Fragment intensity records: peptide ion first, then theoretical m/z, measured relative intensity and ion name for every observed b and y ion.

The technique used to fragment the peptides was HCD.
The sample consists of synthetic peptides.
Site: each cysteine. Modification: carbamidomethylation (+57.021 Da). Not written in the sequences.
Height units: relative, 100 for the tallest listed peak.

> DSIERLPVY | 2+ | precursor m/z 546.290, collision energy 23
182.081	100	y1
203.066	12	b2
281.150	2	y2
301.151	1	b5++
316.150	6	b3
357.693	12	b6++
378.202	42	y3
406.219	67	b7++
445.193	3	b4
445.261	27	y7++
455.753	42	b8++
488.777	2	y8++
491.286	8	y4
601.294	11	b5
647.388	12	y5
714.378	58	b6
776.430	42	y6
811.431	1	b7
889.514	15	y7
910.499	94	b8
976.546	1	y8

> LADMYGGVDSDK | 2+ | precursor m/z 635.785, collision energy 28
147.113	4	y1
185.128	36	b2
262.140	4	y2
300.155	83	b3
349.172	14	y3
420.690	3	y8++
431.196	8	b4
464.199	15	y4
486.211	2	y9++
543.724	1	y10++
563.267	4	y5
579.243	1	y11++
594.259	5	b5
620.289	17	y6
651.281	1	b6
677.310	100	y7
708.302	1	b7
807.371	1	b8
840.373	89	y8
922.398	1	b9
971.414	30	y9
1086.441	79	y10
1157.478	27	y11

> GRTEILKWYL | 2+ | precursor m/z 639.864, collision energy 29
132.102	1	y1
214.130	2	b2
295.165	30	y2
315.178	2	b3
399.745	2	b7++
444.220	7	b4
492.785	58	b8++
557.304	14	b5
574.317	54	b9++
609.340	7	y4
611.353	1	y9++
670.388	48	b6
722.424	3	y5
798.483	100	b7
984.562	23	b8
1065.598	1	y8
1147.626	1	b9

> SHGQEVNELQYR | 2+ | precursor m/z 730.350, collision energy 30
175.119	7	y1
225.098	94	b2
282.120	13	b3
338.182	8	y2
410.178	11	b4
466.241	8	y3
539.221	12	b5
579.325	11	y4
638.289	9	b6
686.834	31	y11++
708.367	7	y5
752.332	4	b7
822.410	24	y6
881.375	5	b8
921.479	22	y7
994.459	4	b9
1050.521	19	y8
1122.517	5	b10
1178.580	16	y9
1235.601	100	y10
1285.581	1	b11

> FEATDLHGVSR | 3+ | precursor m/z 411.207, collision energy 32
175.119	11	y1
262.151	8	y2
277.118	18	b2
278.154	62	y5++
334.696	23	y6++
348.155	2	b3
361.219	7	y3
392.209	14	y7++
418.241	100	y4
442.733	23	y8++
478.251	22	y9++
542.773	4	y10++
555.300	68	y5
668.384	19	y6
783.411	19	y7
884.458	8	y8
955.496	1	y9

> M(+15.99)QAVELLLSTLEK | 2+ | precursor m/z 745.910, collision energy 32
147.113	16	y1
276.101	55	b2
276.155	14	y2
347.138	52	b3
389.239	11	y3
446.207	16	b4
490.287	13	y4
577.319	30	y5
690.403	30	y6
801.417	11	b7
803.487	35	y7
916.571	32	y8
1045.614	100	y9
1144.682	34	y10
1215.719	25	y11